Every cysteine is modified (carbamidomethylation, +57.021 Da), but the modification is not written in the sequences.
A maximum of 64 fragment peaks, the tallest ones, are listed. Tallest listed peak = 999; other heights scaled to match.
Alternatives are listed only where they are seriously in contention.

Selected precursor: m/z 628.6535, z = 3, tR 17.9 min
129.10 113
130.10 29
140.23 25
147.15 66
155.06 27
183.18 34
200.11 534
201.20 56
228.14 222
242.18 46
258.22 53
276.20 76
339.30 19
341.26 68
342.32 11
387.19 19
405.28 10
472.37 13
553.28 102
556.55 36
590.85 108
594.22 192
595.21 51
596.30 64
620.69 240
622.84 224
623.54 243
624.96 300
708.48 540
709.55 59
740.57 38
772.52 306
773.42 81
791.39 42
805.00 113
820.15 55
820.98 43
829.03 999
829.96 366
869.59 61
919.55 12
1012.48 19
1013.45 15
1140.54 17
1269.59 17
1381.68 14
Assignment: NILKPRNEQEEQEEK (0.99)
Mods: none
Theoretical neutral mass: 1882.9385 Da
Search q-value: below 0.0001
From protein: Phosphatase and actin regulator 1 (Phactr1, Q2M3X8)
Location: 479-493
Species: Mus musculus
Observed mass: 1882.939 Da
Annotation:
y1-H2O: 129.10
y1: 147.15
a2: 200.11
b2: 228.14
y2-H2O: 258.22
y2: 276.20
b3: 341.26
y3: 405.28
y13^3: 553.28
y14^3: 590.85
precursor-H2O^3: 622.84
y11^2: 708.48
b12^2: 740.57
y12^2: 772.52
y6: 791.39
b13^2: 805.00
y13-H2O^2: 820.15
y13^2: 829.03
b14^2: 869.59
y7: 919.55

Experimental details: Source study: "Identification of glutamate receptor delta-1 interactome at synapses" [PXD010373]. The sample under study is from Mus musculus. Experimental condition: strain: Swiss; material: brain synaptic membrane fraction; time: postnatal day 15; extract: immunoprecipitation, on-bead tryptic digest. Digestion of the proteins employed trypsin. Fragment spectra were generated by HCD and measured on Orbitrap Fusion Lumos. MS2 resolution: low (0.5 m/z tolerance).